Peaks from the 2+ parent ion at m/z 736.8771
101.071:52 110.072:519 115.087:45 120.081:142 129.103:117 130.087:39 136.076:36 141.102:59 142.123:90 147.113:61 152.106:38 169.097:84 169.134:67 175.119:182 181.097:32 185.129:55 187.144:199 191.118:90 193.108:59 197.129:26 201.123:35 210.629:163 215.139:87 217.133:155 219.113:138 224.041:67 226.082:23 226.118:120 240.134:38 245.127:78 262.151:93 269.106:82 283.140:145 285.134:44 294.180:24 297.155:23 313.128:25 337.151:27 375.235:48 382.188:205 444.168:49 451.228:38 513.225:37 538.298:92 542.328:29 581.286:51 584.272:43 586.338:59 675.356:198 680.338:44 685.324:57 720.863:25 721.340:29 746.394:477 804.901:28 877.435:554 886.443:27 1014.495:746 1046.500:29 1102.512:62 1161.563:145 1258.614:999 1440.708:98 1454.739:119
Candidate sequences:
1) LTPFHMAHYISR | firm, 99%
Molecular formula: C68H101N19O16S
Calculated monoisotopic mass: 1471.7394 Da
Precursor mass error: +0.1 ppm
Share of listed intensity explained: 67%
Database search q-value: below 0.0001
Protein: NADPH dehydrogenase (namA, P54550)
Position in protein: 37-48
Species: Bacillus subtilis
Precursor neutral mass: 1471.740 Da
Residues whose order the peaks leave open: none
Labelled peaks: 1258.614 (y10) | 1014.495 (y8) | 877.435 (y7) | 110.072 (imm(H)) | 746.394 (y6) | 382.188 (int(PFH)) | 187.144 (a2) | 675.356 (y5) | 175.119 (y1) | 1161.563 (y9) | 120.081 (imm(F)) | 262.151 (y2) | 538.298 (y4) | 215.139 (b2) | 269.106 (int(HM)) | 245.127 (y2-NH3) | 581.286 (y9 2+) | 375.235 (y3) | 285.134 (int(FH)) | 680.338 (y11 2+) | 513.225 (int(PFHM)) | 136.076 (imm(Y)) | 201.123 (int(IS)) | 197.129 (b2-H2O) | 294.180 (b3-H2O)

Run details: Sample species: Bacillus subtilis subsp. subtilis str. 168. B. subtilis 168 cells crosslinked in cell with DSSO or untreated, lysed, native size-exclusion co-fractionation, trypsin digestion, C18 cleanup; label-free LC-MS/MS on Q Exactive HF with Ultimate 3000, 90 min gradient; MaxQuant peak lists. Digest: trypsin.